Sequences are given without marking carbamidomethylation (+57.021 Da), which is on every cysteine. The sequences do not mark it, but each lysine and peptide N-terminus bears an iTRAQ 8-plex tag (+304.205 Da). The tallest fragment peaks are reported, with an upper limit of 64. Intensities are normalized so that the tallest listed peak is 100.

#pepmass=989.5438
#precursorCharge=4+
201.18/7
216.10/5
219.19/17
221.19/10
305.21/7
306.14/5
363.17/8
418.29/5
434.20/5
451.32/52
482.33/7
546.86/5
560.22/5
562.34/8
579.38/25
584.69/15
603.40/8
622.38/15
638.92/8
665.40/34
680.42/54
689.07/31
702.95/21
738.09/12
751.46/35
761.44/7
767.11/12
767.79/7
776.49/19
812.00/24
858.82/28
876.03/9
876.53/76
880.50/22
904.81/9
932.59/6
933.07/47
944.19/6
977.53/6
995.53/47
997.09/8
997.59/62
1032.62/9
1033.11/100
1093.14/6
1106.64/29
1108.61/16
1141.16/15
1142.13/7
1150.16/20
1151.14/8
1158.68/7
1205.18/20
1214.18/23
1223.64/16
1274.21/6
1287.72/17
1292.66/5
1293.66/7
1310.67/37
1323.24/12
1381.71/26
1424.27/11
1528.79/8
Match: LKLELAQFAELEAFSQFASDLDEATQK
Est. probability: 99%
Monoisotopic mass: 3954.1394 Da
Bonds covered: 24 of 26
Protein: ATP synthase subunit alpha, chloroplastic (atpA, A0T0F1)
Location: 383-409
Protein's organism: Phaeodactylum tricornutum
Stretches of unproven order: K2-E4
Annotation: 216.10 is internal-SQ; 305.21 is tag ion; 306.14 is internal-AFS; 363.17 is internal-FSQ; 418.29 is b1; 434.20 is internal-AFSQ; 451.32 is y1; 546.86 is b4²⁺; 562.34 is y2-NH3; 579.38 is y2; 603.40 is b5²⁺; 638.92 is b6²⁺; 680.42 is y3; 702.95 is b7²⁺; 751.46 is y4; 776.49 is b8²⁺; 812.00 is b9²⁺; 876.53 is b10²⁺; 880.50 is y5; 933.07 is b11²⁺; 995.53 is y6; 997.59 is b12²⁺; 1033.11 is b13²⁺; 1106.64 is b14²⁺; 1108.61 is y7; 1141.16 is b15-H2O²⁺; 1150.16 is b15²⁺; 1205.18 is b16-H2O²⁺; 1214.18 is b16²⁺; 1223.64 is y8; 1287.72 is b17²⁺; 1292.66 is y9-H2O; 1293.66 is y9-H2O 13C; 1310.67 is y9; 1323.24 is b18²⁺; 1381.71 is y10; 1424.27 is b20²⁺; 1528.79 is y11

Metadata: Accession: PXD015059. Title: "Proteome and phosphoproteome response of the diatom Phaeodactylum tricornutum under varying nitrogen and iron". Sample: Phaeodactylum tricornutum. Sample conditions: material: cells. The sample was digested using trypsin. Which instrument? LTQ Orbitrap Velos.